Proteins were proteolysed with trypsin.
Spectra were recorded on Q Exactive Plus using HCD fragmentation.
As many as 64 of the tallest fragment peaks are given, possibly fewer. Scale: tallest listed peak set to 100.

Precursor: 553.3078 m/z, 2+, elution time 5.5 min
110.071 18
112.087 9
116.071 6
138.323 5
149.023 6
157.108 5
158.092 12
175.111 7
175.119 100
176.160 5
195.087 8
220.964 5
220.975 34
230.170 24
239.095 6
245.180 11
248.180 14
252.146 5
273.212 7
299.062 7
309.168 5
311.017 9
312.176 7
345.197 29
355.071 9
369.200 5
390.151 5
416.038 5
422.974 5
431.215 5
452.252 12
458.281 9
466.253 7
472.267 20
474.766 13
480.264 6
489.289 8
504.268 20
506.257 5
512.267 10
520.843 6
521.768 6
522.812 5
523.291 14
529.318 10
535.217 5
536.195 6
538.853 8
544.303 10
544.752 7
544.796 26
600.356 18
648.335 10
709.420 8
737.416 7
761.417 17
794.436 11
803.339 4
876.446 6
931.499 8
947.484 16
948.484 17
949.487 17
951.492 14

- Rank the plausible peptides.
  1. [+229.1629]-DLAAHGHR	0.99

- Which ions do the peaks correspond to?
  175.119: y1 +R
312.176: y2 +H
369.200: y3 +G
506.257: y4 +H
648.335: y6 +AA
761.417: y7 +L
345.197: b1 +[+229.1629]-D
458.281: b2 +L
529.318: b3 +A
600.356: b4 +A
737.416: b5 +H
794.436: b6 +G
931.499: b7 +H
466.253: b7²⁺
157.108: y1-H2O
158.092: y1-NH3
709.420: a5
544.303: precursor-H2O²⁺
544.796: precursor-NH3²⁺
195.087: internal-HG
110.071: imm H
112.087: imm R-NH3
230.170: intact tag